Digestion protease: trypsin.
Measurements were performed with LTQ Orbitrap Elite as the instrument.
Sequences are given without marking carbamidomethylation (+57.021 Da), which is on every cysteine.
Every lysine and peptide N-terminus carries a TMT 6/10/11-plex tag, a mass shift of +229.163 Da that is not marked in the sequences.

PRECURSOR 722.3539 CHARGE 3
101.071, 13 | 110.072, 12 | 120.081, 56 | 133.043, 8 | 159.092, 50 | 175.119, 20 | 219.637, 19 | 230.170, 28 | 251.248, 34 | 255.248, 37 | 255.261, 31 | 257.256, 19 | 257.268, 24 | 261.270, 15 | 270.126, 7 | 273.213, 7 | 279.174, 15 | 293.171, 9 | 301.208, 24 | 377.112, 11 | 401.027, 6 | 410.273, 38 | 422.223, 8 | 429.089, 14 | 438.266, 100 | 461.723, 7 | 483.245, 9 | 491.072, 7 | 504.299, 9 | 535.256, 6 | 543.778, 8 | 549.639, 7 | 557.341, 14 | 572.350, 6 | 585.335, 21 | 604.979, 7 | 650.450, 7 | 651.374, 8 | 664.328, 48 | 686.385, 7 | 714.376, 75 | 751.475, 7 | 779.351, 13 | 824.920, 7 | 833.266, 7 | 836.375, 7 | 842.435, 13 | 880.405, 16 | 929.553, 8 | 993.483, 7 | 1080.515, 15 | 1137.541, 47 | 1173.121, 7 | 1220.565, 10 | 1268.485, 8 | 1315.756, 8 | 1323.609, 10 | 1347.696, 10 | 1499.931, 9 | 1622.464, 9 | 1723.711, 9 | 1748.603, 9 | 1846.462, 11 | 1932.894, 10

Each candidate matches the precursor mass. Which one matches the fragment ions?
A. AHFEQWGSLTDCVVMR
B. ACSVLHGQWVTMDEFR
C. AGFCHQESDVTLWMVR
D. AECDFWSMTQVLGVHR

Pick A, AHFEQWGSLTDCVVMR.

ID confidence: confident
Fragment ions:
175.119 → y1
504.299 → y4
664.328 → y5
779.351 → y6
880.405 → y7
993.483 → y8
1080.515 → y9
1137.541 → y10
1323.609 → y11
301.208 → b1
438.266 → b2
219.637 → b2²⁺
585.335 → b3
293.171 → b3²⁺
714.376 → b4
842.435 → b5
273.213 → a1
410.273 → a2
557.341 → a3
686.385 → a4
377.112 → internal TDC
101.071 → immonium Q
110.072 → immonium H
120.081 → immonium F
133.043 → immonium C(cam)
159.092 → immonium W
230.170 → cleaved tag